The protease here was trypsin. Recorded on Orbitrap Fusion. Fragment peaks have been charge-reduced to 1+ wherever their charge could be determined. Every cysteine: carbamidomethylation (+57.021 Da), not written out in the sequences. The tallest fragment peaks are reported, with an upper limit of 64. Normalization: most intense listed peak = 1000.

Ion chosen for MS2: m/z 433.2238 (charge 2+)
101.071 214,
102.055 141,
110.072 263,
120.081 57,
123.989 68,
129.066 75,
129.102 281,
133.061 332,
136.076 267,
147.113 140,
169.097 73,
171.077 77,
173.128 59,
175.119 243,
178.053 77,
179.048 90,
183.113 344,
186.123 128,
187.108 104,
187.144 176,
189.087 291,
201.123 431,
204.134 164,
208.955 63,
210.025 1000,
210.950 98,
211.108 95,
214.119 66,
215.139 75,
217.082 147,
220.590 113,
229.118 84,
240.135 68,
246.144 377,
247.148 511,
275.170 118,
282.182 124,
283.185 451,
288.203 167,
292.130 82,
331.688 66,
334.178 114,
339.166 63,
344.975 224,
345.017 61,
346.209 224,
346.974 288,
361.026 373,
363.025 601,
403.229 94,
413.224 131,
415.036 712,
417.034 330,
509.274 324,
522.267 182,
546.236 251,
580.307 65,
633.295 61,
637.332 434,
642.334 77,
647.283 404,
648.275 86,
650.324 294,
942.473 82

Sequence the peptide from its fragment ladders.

Precursor m/z = 433.2238, charge = 2+, neutral mass = 864.433 Da.

The y-ion series, read from the C-terminus, with a start of 19.018 (water plus a proton):
y1 147.113: +128.095 = K
y2 204.134: +57.021 = G
y3 275.170: +71.036 = A
y4 346.209: +71.039 = A
y5 509.274: +163.065 = Y
y6 580.307: +71.033 = A
y7 637.332: +57.025 = G
From the end of the y ladder to the whole peptide (MH+): 228.11 = maybe D + L/I, or E + V, or M + P; order not shown

These steps get as far as [228.11]GAYAAGK, leaving the gaps open.

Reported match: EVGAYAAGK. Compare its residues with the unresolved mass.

Gap 228.11 -> EV (228.111)
Total: 864.434 Da calculated, 864.433 Da from the precursor.

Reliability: near certain, 99%
Assignments:
102.055	a1
129.102	y1-H2O
136.076	immonium Y
147.113	y1
186.123	y2-H2O
187.108	y2-NH3
201.123	a2
204.134	y2
211.108	b2-H2O
229.118	b2
275.170	y3
292.130	internal GAY
339.166	b4-H2O
346.209	y4
509.274	y5
580.307	y6
637.332	y7